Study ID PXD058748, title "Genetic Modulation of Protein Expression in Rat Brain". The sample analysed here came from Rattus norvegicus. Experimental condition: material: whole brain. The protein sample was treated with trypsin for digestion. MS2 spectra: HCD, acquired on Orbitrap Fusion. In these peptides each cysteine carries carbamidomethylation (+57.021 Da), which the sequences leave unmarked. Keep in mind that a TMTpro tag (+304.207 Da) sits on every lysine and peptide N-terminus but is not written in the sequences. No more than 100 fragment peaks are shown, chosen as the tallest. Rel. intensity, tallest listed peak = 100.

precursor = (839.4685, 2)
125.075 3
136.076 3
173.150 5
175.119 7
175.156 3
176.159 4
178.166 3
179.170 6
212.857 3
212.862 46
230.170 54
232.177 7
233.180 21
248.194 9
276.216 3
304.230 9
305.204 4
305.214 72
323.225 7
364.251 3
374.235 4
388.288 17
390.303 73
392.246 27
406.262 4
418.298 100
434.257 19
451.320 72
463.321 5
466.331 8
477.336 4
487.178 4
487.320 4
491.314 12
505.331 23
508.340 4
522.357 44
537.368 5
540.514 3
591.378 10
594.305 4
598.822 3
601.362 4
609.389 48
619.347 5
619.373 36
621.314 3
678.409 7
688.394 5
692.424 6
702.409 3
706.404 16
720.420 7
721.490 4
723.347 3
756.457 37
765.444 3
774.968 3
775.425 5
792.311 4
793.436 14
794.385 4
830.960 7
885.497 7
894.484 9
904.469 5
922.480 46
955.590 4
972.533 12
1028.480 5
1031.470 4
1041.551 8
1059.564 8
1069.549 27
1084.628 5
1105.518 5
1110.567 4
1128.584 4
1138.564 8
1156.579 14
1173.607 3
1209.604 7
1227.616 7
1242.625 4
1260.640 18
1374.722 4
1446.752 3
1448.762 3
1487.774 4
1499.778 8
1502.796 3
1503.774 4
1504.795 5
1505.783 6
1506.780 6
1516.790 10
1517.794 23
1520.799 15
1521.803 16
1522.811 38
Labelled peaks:
- y1, 451.320
- y2, 522.357
- y3, 609.389
- y4, 756.457
- y5, 885.497
- y6, 972.533
- y7, 1059.564
- y8, 1173.607
- y9, 1260.640
- b1, 418.298
- b2, 505.331
- b3, 619.373
- b4, 706.404
- b5, 793.436
- b6, 922.480
- b7, 1069.549
- b8, 1156.579
- b9, 1227.616
- y7-H2O, 1041.551
- y9-H2O, 1242.625
- b2-H2O, 487.320
- b3-H2O, 601.362
- b4-H2O, 688.394
- b5-H2O, 775.425
- b6-H2O, 904.469
- b8-H2O, 1138.564
- b9-H2O, 1209.604
- a1, 390.303
- a2, 477.336
- a3, 591.378
- a4, 678.409
- a5, 765.444
- a6, 894.484
- a8, 1128.584
- prec-NH3^2, 830.960
- cleaved tag, 305.214
Candidates:
- ISNSSEFSAK: 99%
Modified residues: only the fixed ones | Share of listed intensity explained: 59% | Protein: Pleckstrin and Sec7 domain containing 3 (Psd3, D4A404) | Location: 41-50 | Protein's organism: Rattus norvegicus | Stretches of unproven order: none